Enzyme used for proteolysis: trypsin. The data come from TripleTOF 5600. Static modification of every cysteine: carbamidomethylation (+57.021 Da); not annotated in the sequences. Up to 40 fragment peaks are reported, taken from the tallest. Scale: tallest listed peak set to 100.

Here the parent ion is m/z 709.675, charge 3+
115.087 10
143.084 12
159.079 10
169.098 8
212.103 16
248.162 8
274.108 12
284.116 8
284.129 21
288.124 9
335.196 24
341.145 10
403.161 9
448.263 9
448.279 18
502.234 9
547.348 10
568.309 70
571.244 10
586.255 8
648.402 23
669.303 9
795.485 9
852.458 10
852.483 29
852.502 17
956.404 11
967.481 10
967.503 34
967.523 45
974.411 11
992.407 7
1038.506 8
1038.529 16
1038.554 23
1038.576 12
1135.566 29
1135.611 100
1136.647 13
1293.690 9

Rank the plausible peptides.
AASADSTTEGTPADGFTVLSTK (99%)

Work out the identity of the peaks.
248.162 [y2], 335.196 [y3], 448.279 [y4], 547.348 [y5], 648.402 [y6], 852.483 [y8], 967.503 [y9], 1038.554 [y10], 1135.611 [y11], 568.309 [y11 2+], 1293.690 [y13], 143.084 [b2], 992.407 [b11], 212.103 [b3-H2O], 586.255 [b7-H2O], 974.411 [b11-H2O], 115.087 [a2], 159.079 [internal AS], 169.098 [internal PA], 341.145 [internal PADG]

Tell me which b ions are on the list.
b2 and b11.

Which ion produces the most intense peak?
The ion y11 gives the peak at m/z 1135.611; it corresponds to the last 11 residues (PADGFTVLSTK), charge 1+.

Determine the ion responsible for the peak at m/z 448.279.
At m/z 448.279 the ion is y4, which denotes the last 4 residues (LSTK), charge 1+.

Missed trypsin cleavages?
No site was missed.